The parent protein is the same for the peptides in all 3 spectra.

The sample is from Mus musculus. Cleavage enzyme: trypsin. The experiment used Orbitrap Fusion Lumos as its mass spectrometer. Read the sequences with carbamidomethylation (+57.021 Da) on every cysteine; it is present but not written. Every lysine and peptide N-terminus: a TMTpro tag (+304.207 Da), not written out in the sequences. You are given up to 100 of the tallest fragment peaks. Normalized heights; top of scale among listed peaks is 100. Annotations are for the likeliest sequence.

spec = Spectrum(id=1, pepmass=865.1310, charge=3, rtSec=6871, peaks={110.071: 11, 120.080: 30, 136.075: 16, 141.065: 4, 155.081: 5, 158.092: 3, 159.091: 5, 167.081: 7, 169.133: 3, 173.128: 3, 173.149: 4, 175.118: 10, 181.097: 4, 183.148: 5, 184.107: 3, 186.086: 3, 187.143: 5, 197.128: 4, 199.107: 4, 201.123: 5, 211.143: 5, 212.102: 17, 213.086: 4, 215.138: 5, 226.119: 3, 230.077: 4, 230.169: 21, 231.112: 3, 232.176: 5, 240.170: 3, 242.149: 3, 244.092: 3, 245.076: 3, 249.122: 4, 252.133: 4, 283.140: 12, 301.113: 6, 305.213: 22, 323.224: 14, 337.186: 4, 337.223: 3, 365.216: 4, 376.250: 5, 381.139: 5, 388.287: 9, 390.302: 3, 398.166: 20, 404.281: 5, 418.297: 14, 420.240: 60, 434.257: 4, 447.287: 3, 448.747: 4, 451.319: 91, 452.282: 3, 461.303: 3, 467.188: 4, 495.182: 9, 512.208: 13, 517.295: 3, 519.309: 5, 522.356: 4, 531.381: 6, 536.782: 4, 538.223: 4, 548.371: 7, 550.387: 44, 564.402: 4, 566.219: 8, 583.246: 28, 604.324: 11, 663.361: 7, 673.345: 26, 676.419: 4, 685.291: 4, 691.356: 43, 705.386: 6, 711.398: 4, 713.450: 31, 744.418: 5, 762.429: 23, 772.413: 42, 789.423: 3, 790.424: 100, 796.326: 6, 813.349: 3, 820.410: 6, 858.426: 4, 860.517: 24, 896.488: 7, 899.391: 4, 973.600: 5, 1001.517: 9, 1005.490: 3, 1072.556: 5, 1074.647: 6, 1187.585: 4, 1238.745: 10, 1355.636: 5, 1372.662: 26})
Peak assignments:
* 120.08 = imm F
* 136.08 = imm Y
* 158.09 = internal NA-CO
* 169.13 = internal VP-CO
* 184.11 = internal PN-CO
* 186.09 = internal NA
* 187.14 = internal TL-CO
* 197.13 = internal VP
* 212.10 = internal PN
* 215.14 = internal TL
* 230.08 = internal DN
* 231.11 = internal FT-H2O
* 249.12 = internal FT
* 283.14 = internal PNA
* 301.11 = internal NAD
* 305.21 = cleaved tag
* 398.17 = internal PNAD
* 420.24 = b1+
* 451.32 = y1+
* 512.21 = internal PNADN
* 517.30 = b2+
* 550.39 = y2+
* 583.25 = internal PNADNA
* 604.32 = b3+
* 663.36 = a4+
* 673.35 = b4-H2O+
* 691.36 = b4+
* 713.45 = y3+
* 762.43 = a5+
* 772.41 = b5-H2O+
* 790.42 = b5+
* 860.52 = y4+
* 973.60 = y5+
* 1001.52 = b7+
* 1072.56 = b8+
* 1074.65 = y6+
* 1187.59 = b9+
* 1355.64 = b11-NH3+
* 1372.66 = b11+
Peptide call: DPSSVPNADNAFTLFYVK (99%)

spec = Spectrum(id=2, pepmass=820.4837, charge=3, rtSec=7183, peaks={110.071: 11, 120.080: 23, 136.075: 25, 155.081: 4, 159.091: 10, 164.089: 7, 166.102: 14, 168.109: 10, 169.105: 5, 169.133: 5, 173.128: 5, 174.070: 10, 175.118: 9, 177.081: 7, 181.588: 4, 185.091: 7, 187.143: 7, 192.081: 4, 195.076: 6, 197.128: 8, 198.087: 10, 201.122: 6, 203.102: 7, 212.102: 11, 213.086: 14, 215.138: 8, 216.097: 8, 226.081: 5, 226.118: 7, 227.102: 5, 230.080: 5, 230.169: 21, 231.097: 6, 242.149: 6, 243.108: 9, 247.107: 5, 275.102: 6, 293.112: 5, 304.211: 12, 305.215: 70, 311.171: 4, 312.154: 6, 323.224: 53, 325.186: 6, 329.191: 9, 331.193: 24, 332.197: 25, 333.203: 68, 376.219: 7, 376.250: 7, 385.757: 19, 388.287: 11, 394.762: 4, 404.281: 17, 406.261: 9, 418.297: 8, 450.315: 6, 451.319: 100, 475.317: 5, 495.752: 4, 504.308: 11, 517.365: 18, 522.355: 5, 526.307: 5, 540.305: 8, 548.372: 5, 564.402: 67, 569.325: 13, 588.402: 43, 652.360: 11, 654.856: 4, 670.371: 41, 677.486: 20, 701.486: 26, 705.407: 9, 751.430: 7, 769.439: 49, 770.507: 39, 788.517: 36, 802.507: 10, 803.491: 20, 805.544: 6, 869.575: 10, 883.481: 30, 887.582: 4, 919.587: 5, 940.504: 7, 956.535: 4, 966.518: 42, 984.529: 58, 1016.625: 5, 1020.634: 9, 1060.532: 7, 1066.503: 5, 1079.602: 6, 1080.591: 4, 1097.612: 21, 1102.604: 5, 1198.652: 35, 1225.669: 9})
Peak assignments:
* 136.08 = imm Y
* 305.22 = cleaved tag
* 394.76 = y4-NH3++
* 406.26 = b1+
* 451.32 = y1+
* 564.40 = y2+
* 569.33 = b2+
* 652.36 = b3-H2O+
* 670.37 = b3+
* 677.49 = y3+
* 751.43 = b4-H2O+
* 769.44 = b4+
* 788.52 = y4-NH3+
* 805.54 = y4+
* 883.48 = b5+
* 919.59 = y5+
* 956.54 = a6+
* 966.52 = b6-H2O+
* 984.53 = b6+
* 1020.63 = y6+
* 1079.60 = b7-H2O+
* 1080.59 = b7-NH3+
* 1097.61 = b7+
* 1225.67 = b8+
Peptide call: TYTVNTLQTLTNQLLK (99%)

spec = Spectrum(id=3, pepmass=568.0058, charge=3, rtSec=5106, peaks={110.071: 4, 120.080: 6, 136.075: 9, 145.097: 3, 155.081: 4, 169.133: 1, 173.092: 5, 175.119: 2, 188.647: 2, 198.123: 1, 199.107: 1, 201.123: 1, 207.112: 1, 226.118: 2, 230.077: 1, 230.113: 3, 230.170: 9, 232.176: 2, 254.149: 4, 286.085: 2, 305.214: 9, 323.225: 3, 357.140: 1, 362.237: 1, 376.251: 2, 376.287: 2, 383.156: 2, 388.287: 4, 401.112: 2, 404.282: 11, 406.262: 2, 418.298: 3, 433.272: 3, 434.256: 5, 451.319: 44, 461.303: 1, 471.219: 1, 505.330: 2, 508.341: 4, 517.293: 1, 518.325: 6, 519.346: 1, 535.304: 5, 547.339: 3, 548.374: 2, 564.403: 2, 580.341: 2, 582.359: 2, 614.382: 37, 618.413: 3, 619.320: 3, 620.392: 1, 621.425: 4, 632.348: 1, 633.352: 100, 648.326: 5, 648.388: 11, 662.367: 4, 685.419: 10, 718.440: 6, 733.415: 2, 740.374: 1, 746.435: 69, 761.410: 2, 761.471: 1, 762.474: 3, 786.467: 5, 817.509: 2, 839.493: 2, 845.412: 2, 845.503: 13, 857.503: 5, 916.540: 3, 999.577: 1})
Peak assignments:
* 136.08 = imm Y
* 145.10 = internal AT-CO
* 155.08 = internal AT-H2O
* 173.09 = internal AT
* 230.08 = internal ND
* 305.21 = cleaved tag
* 376.29 = a1+
* 404.28 = b1+
* 451.32 = y1+
* 518.33 = b2+
* 614.38 = y2+
* 633.35 = b3+
* 685.42 = y3+
* 718.44 = a4+
* 746.44 = b4+
* 786.47 = y4+
* 817.51 = a5+
* 839.49 = y5-H2O+
* 845.50 = b5+
* 857.50 = y5+
* 916.54 = b6+
* 999.58 = b7-H2O+
Peptide call: VNDLVATAYK (99%)

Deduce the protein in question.
Conserved oligomeric Golgi complex subunit 3 (Cog3, Q8CI04).

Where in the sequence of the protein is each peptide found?
TYTVNTLQTLTNQLLK (257-272), DPSSVPNADNAFTLFYVK (274-291), VNDLVATAYK (738-747).

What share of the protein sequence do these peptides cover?
Coverage 5% (44/820 residues).